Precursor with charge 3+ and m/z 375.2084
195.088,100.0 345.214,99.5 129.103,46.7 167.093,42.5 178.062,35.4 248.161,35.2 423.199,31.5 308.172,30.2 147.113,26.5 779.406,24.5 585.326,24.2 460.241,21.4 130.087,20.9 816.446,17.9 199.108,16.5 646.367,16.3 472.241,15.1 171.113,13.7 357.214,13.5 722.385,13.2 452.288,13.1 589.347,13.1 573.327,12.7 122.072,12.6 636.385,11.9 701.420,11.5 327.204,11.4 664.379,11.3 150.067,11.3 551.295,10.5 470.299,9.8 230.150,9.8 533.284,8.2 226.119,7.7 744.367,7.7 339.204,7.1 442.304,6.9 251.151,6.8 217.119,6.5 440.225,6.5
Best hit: GHLDKLDPTK
Confidence in the match: confident, 99%
Modifications: none | Elemental formula: C49H82N14O16 | Error: +0.0 ppm | Intensity explained: 80% | Cleavages seen: 8 of 9 | From protein: ATP synthase subunit alpha (LOC113507229, A0A7E5WZM0) | Protein positions: 495-504 | Order not fixed by the main ion series: G1-H2
Annotated peaks: 195.088: b2 | 345.214: y3 | 129.103: y1-H2O | 167.093: a2 | 248.161: y2 | 423.199: b4 | 308.172: b3 | 147.113: y1 | 779.406: b7 | 460.241: y4 | 130.087: y1-NH3 | 816.446: y7 | 199.108: internal PT | 646.367: b6-H2O | 472.241: internal DKLD | 171.113: internal PT-CO | 357.214: internal LDK | 573.327: y5 | 636.385: a6 | 701.420: y6 | 327.204: y3-H2O | 664.379: b6 | 551.295: b5 | 470.299: internal LDKL | 230.150: y2-H2O | 533.284: b5-H2O | 251.151: internal HL

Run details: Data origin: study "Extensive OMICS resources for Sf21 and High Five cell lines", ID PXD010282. The study covers Spodoptera frugiperda and Trichoplusia ni. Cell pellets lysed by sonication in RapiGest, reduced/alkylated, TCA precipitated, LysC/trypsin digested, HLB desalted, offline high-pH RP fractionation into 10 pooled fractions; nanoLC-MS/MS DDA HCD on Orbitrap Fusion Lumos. Conditions of this sample: strain: High Five; material: cells; extract: tryptic peptides, high pH reversed-phase prefractionated; method: MaxQuant Andromeda peak list, HCD FTMS. Proteins were proteolysed with trypsin. Note that fragments of known charge are reported as if singly charged.